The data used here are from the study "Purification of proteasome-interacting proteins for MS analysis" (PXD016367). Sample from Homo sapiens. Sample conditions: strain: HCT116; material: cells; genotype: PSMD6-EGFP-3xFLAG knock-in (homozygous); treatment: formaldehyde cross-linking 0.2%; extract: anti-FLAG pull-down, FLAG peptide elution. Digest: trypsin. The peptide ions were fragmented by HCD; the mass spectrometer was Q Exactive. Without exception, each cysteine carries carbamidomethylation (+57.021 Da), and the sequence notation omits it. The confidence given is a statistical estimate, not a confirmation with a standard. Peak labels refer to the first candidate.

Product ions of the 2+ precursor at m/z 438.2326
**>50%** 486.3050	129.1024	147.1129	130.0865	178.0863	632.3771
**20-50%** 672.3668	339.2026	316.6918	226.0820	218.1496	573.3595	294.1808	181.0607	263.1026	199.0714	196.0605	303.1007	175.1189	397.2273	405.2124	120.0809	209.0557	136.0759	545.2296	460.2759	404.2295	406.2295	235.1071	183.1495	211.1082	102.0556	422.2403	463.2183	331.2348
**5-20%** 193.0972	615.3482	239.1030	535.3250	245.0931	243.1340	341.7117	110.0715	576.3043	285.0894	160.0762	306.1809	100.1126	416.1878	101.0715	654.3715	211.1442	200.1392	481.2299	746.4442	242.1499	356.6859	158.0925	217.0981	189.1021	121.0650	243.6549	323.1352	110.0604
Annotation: 147.11 = y1 +K, 218.15 = y2 +A, 331.23 = y3 +L, 460.28 = y4 +E, 573.36 = y5 +L, 303.10 = b2 +(+26)-EM(ox), 416.19 = b3 +L, 545.23 = b4 +E, 129.10 = y1-H2O, 130.09 = y1-NH3, 200.14 = y2-H2O, 239.10 = b2-CH4SO, 285.09 = b2-H2O, 481.23 = b4-CH4SO, 406.23 = p-CH4SO++, 102.06 = immonium E
Suggested sequence: (+26)-EM(ox)LELAK (90%)
Modified residues: an acetaldehyde adduct on the N-terminus and oxidation on M2
Share of listed intensity explained: 30%
Cleavages seen: 5 of 6
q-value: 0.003
Protein: 26S proteasome non-ATPase regulatory subunit 14 (PSMD14, O00487)
Residues: 247-253
Organism: Homo sapiens
Precursor neutral mass: 874.451 Da